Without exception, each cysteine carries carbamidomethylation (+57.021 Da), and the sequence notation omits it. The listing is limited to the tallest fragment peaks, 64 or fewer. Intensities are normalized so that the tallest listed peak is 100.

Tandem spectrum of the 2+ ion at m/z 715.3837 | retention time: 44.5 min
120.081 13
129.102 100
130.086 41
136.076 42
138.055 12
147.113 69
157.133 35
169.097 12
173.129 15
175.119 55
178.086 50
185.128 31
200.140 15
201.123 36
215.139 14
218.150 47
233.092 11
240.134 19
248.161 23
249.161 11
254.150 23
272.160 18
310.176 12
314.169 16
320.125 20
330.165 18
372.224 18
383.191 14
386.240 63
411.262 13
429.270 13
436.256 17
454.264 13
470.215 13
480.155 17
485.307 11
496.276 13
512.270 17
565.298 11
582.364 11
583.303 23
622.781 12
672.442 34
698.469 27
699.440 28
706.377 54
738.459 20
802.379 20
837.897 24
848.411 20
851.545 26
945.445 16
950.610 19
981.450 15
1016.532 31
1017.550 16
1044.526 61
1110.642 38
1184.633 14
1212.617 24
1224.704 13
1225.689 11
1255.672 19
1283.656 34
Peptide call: (ac)-YNCVIRPVPAAK
Conf.: strong
Modified residues: acetylation on the N-terminus
Elemental formula: C64H104N18O17S
Calculated monoisotopic mass: 1428.7548 Da
Error: -1.3 ppm
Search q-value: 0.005
Protein: Cystatin fetuin-B-type domain-containing protein (A0A8P4G3X5)
Position in protein: 133-144
Taxon: Dicentrarchus labrax
Annotation: 147.113 y1, 218.150 y2, 386.240 y4, 485.307 y5, 582.364 y6, 738.459 y7, 851.545 y8, 950.610 y9, 1110.642 y10, 1224.704 y11, 320.125 b2, 480.155 b3, 848.411 b6, 1044.526 b8, 1212.617 b10, 1283.656 b11, 129.102 y1-H2O, 130.086 y1-NH3, 200.140 y2-H2O, 201.123 y2-NH3, 272.160 y3-NH3, 178.086 a1, 1016.532 a8, 706.377 precursor-H2O^2+, 169.097 PA internal, 240.134 PAA internal, 436.256 PVPAA internal, 136.076 immonium Y

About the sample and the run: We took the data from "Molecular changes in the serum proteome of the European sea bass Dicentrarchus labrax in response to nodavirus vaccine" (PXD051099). Sample origin: Dicentrarchus labrax. The sample: material: blood serum. Protein digestion was performed with trypsin. Measurements were performed with Orbitrap Exploris 480 as the instrument.